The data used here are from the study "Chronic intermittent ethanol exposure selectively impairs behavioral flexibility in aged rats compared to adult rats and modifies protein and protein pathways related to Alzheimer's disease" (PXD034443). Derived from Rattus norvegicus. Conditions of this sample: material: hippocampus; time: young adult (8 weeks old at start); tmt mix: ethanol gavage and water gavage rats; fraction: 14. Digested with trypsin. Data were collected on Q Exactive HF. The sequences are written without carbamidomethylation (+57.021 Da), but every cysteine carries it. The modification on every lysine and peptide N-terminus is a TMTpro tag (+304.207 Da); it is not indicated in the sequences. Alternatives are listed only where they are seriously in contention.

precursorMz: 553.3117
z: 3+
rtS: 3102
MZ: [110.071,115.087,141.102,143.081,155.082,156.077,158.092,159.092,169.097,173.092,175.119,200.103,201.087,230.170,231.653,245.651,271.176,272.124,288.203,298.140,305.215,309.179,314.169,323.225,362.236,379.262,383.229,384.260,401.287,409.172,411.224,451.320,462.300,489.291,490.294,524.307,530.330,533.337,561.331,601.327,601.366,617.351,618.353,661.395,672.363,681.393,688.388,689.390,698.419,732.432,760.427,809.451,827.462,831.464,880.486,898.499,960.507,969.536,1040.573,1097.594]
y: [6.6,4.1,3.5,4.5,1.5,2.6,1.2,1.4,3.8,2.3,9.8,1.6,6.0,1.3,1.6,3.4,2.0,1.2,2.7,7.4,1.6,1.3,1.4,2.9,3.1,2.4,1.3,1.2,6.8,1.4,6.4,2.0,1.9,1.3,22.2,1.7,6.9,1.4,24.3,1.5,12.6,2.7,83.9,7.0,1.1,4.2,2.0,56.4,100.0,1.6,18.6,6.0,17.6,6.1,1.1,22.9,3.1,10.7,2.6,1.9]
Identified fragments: 115.09 -> int(AA-CO), 141.10 -> int(PA-CO), 143.08 -> int(AA), 158.09 -> y1-NH3, 169.10 -> int(PA), 173.09 -> int(AE-CO), 175.12 -> y1, 200.10 -> int(QA), 201.09 -> int(AE), 271.18 -> y2-NH3, 272.12 -> int(AAE), 288.20 -> y2, 298.14 -> int(AEP), 305.22 -> intact tag, 314.17 -> int(AEL), 362.24 -> b1, 384.26 -> y3-NH3, 401.29 -> y3, 411.22 -> int(PAEL), 462.30 -> a2, 490.29 -> b2, 524.31 -> int(PAELI), 530.33 -> y4, 533.34 -> a3, 561.33 -> b3, 601.33 -> b4-NH3, 601.37 -> y5, 618.35 -> b4, 661.40 -> a5, 672.36 -> b5-NH3, 681.39 -> y6-NH3, 689.39 -> b5, 698.42 -> y6, 732.43 -> a6, 760.43 -> b6, 809.45 -> y7-H2O, 827.46 -> y7, 831.46 -> b7, 880.49 -> y8-H2O, 898.50 -> y8, 960.51 -> b8, 969.54 -> y9, 1040.57 -> y10, 1097.59 -> y11
Top hit: GQAGAAAEPAELIR
Probability correct: 99%
Other candidates: none
Mods: only the fixed ones | Chemical formula: C65[13C]7H121N19[15N]2O23 | Mass error: +0.8 ppm | Share of listed intensity explained: 93% | Cleavages seen: 13 of 13 | Species: Rattus norvegicus | Neutral mass: 1656.913 Da